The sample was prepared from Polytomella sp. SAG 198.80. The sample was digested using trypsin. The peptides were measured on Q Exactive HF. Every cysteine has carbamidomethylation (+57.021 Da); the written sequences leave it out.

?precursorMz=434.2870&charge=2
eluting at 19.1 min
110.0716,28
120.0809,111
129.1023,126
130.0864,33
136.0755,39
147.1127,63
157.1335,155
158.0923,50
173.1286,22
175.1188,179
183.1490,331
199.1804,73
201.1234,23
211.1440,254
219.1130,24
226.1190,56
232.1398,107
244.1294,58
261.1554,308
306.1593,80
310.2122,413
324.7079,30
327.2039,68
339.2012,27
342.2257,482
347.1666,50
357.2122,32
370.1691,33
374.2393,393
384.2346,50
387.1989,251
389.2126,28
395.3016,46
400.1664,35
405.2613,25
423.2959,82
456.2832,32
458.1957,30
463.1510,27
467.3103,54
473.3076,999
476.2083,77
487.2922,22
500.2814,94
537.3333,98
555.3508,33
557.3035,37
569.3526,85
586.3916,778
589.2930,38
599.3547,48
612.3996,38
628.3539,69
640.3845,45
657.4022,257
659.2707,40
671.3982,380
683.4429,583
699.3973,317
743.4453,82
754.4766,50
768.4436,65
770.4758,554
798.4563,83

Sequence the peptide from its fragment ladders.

The precursor is at m/z 434.2870, its charge is 2+, and its neutral mass is 866.559 Da.

We read the y series from the C-terminus, starting from water plus a proton (19.018):
y1 147.1127: +128.0949 = K
y2 261.1554: +114.0427 = N
y3 374.2393: +113.0839 = L/I
y4 473.3076: +99.0683 = V
y5 586.3916: +113.0840 = L/I
y6 683.4429: +97.0513 = P
y7 754.4766: +71.0337 = A
Mass difference, last y ion to MH+: 113.09 = L/I

The matched peptide reads LAPIVINK and has a calculated mass of 866.559 Da. The mass differences alone cannot distinguish L from I.

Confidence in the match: very strong
Ion assignments: y1-H2O at 129.1023; y1-NH3 at 130.0864; y1 at 147.1127; a2 at 157.1335; internal-PI-CO at 183.1490; internal-PI at 211.1440; y2-NH3 at 244.1294; y2 at 261.1554; internal-PIV at 310.2122; internal-VIN at 327.2039; y6²⁺ at 342.2257; y3-NH3 at 357.2122; y3 at 374.2393; internal-PIVI at 423.2959; y4-NH3 at 456.2832; y4 at 473.3076; y5 at 586.3916; y6 at 683.4429; y7 at 754.4766